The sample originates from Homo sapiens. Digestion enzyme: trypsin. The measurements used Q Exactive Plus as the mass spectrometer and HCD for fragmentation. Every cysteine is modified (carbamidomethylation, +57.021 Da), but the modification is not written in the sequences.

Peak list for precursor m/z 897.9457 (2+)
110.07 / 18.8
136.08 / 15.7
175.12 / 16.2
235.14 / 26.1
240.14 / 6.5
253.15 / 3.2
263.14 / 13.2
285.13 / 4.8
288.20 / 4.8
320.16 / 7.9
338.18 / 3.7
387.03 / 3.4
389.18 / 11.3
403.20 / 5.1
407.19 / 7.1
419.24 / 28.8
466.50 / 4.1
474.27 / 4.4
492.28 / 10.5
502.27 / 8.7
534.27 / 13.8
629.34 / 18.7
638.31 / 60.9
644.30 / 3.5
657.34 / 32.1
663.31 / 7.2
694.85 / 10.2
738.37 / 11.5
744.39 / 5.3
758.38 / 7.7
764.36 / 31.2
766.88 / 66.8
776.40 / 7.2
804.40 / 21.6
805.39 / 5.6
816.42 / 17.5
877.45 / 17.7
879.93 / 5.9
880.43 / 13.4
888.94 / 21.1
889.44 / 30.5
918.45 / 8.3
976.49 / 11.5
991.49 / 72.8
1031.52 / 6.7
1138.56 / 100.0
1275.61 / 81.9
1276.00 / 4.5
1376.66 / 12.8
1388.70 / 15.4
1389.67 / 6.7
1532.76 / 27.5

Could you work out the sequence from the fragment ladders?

The precursor m/z of 897.9457 at charge 2+ translates to a neutral mass of 1793.877 Da.

y series from the C-terminal end, starting value H2O + H+ (19.018):
y1 175.12: +156.10 = R
y2 288.20: +113.08 = L/I
y3 419.24: +131.04 = M
y4 534.27: +115.03 = D
y5 663.31: +129.04 = E
y6 764.36: +101.05 = T
y7 877.45: +113.09 = L/I
y8 991.49: +114.04 = N
y9 1138.56: +147.07 = F
y10 1275.61: +137.05 = H
y11 1388.70: +113.09 = L/I
y13 1532.76: +144.06 = maybe G + S; order not shown
From the final y ion to the whole peptide (MH+): 262.12 = maybe V + Y; order not shown

From the N-terminus, the b series, with one proton (1.007) as its origin:
b2 263.14: +262.13 = maybe V + Y; order not shown
b3 320.16: +57.02 = G
b4 407.19: +87.03 = S
b6 657.34: +250.15 = maybe H + L/I; order not shown
b7 804.40: +147.06 = F
b8 918.45: +114.05 = N
b9 1031.52: +113.07 = L/I

The steps fix [gap 262.13]GSLHFNLTEDMLR, where a mass stands for residues that they leave open. Mass does not tell L from I, so L stands for either.

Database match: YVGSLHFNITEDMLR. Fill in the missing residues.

262.13: YV, 262.132 by calculation
The whole peptide comes to 1793.877 Da, against 1793.877 measured.

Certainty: very strong, 99%
Fragment ions: 110.07 -> H immonium; 136.08 -> Y immonium; 175.12 -> y1; 235.14 -> a2; 263.14 -> b2; 285.13 -> internal-HF; 288.20 -> y2; 320.16 -> b3; 338.18 -> internal-SLH; 389.18 -> b4-H2O; 407.19 -> b4; 419.24 -> y3; 502.27 -> b5-H2O; 534.27 -> y4; 629.34 -> a6; 638.31 -> y10++; 657.34 -> b6; 663.31 -> y5; 694.85 -> y11++; 738.37 -> y12++; 764.36 -> y6; 766.88 -> y13++; 804.40 -> b7; 816.42 -> y14++; 877.45 -> y7; 888.94 -> precursor-H2O++; 889.44 -> precursor-NH3++; 918.45 -> b8; 991.49 -> y8; 1031.52 -> b9; 1138.56 -> y9; 1275.61 -> y10; 1376.66 -> b12; 1388.70 -> y11; 1532.76 -> y13